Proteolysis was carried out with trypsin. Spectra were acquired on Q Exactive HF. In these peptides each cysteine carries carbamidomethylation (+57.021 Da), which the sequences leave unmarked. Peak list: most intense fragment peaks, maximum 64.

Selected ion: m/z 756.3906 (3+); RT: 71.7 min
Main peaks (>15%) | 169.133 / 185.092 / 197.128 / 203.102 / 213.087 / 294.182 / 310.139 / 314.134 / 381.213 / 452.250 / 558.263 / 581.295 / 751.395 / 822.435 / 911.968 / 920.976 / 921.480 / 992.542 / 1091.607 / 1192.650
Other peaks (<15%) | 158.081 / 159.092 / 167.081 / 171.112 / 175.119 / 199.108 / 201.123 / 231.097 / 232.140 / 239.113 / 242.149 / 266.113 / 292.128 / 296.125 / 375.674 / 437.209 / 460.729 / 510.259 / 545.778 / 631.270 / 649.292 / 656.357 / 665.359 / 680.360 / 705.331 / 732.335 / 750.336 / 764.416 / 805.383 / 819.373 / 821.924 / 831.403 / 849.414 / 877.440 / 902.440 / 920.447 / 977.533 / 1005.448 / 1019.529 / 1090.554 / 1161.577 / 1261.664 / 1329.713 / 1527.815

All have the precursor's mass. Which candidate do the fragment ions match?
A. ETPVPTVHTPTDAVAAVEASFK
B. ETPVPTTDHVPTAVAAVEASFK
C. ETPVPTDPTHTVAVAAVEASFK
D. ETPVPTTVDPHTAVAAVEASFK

Result: C, ETPVPTDPTHTVAVAAVEASFK.

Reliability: 0.99
Peak annotations: internal PV-CO 169.133, y18²⁺ 13C 921.480, y18²⁺ 920.976, y10 992.542, y8 822.435, internal PV 197.128, b3-H2O 310.139, y5 581.295, internal PTD 314.134, y3 381.213, y11 1091.607, y4 452.250, b2-H2O 213.087, y2 294.182, y7 751.395, a2 203.102, y18-H2O²⁺ 911.968, y12 1192.650, y15²⁺ 764.416, y6 680.360, internal VA 171.112, internal PTDPTH 649.292, internal TP 199.108, y13-H2O²⁺ 656.357, b2 231.097, y13 1329.713, internal PVPTD 510.259, y13²⁺ 665.359, internal PTD-H2O 296.125, y15 1527.815, internal TV 201.123, y16²⁺ 821.924, internal TH 239.113, internal AVA 242.149